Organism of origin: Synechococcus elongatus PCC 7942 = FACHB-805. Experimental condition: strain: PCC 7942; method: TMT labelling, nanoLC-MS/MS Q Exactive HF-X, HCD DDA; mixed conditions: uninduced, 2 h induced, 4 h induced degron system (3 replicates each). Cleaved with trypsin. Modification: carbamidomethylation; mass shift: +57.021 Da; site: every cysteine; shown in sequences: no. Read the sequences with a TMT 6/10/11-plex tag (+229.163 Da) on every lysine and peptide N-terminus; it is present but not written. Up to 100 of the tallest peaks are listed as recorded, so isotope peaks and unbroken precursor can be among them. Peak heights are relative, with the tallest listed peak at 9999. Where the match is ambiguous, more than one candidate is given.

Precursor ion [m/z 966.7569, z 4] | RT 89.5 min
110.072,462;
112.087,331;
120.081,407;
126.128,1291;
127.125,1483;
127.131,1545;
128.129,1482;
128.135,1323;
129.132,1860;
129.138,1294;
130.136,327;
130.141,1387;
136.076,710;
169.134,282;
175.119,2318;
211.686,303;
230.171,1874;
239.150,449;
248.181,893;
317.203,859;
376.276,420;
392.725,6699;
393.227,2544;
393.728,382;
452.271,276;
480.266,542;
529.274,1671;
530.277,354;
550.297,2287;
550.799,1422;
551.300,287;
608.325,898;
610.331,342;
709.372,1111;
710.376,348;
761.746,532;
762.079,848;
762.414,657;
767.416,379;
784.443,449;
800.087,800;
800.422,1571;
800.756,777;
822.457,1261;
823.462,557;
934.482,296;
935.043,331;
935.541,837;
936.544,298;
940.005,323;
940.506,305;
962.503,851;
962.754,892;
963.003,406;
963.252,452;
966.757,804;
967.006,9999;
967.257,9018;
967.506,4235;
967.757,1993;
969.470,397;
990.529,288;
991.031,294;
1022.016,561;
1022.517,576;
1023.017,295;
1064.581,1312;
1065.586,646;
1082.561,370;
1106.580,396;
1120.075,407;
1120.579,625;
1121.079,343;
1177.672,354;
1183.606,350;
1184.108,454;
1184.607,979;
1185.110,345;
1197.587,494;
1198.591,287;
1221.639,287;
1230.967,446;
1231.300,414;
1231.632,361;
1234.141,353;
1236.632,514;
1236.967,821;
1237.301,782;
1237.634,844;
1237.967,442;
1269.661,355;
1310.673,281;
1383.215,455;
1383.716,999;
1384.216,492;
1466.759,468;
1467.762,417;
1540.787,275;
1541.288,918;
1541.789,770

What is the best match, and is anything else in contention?
1. SYQTLLELSSDDRFTGPVQVAIDLSDVRPAGER (confidence 99%)

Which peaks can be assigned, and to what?
y1 = 175.119, y5 = 529.274, y7 = 784.443, y7(2+) = 392.725, y10(2+) = 550.297, y18(2+) = 940.005, y19(2+) = 990.529, y21(3+) = 761.746, y22(3+) = 800.087, b1 = 317.203, b2 = 480.266, b3 = 608.325, b4 = 709.372, b5 = 822.457, b6 = 935.541, b7 = 1064.581, b8 = 1177.672, b11 = 1466.759, b16(2+) = 1022.016, b18(2+) = 1120.075, b23(2+) = 1383.215, b26(2+) = 1540.787, y7-NH3 = 767.416, y9-NH3 = 969.470, y10-NH3 = 1082.561, y11-NH3 = 1197.587, y12-NH3 = 1310.673, a2 = 452.271, prec-NH3(4+) = 962.503, prec(4+) = 966.757, imm(R-NH3) = 112.087, imm(F) = 120.081, imm(Y) = 136.076, tag ion = 230.171, reporter = 126.128, reporter = 127.125, reporter = 127.131, reporter = 128.129, reporter = 128.135, reporter = 129.132, reporter = 129.138, reporter = 130.136, reporter = 130.141, y7(2+) iso1 = 393.227, y7(2+) iso2 = 393.728, y5 iso1 = 530.277, y10(2+) iso1 = 550.799, y10(2+) iso2 = 551.300, b4 iso1 = 710.376, y21(3+) iso1 = 762.079, y21(3+) iso2 = 762.414, y22(3+) iso1 = 800.422, y22(3+) iso2 = 800.756, b5 iso1 = 823.462, b6 iso1 = 936.544, y18(2+) iso1 = 940.506, prec-NH3(4+) iso1 = 962.754, prec-NH3(4+) iso2 = 963.003, prec-NH3(4+) iso3 = 963.252, y19(2+) iso1 = 991.031, b16(2+) iso1 = 1022.517, b16(2+) iso2 = 1023.017, b7 iso1 = 1065.586, b18(2+) iso1 = 1120.579, b18(2+) iso2 = 1121.079, y11-NH3 iso1 = 1198.591, b23(2+) iso1 = 1383.716, b23(2+) iso2 = 1384.216, b11 iso1 = 1467.762, b26(2+) iso1 = 1541.288, b26(2+) iso2 = 1541.789

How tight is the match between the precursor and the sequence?
We calculate m/z 966.7549, so the error is +2.1 ppm.

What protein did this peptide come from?
Protein splicing (Intein) site (Synpcc7942_1609, Q31MT0), residues 187 to 219 (other genes whose proteins hold it: 1).

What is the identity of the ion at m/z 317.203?
The identity of the m/z 317.203 peak is b1: the first residue (S), charge 1+.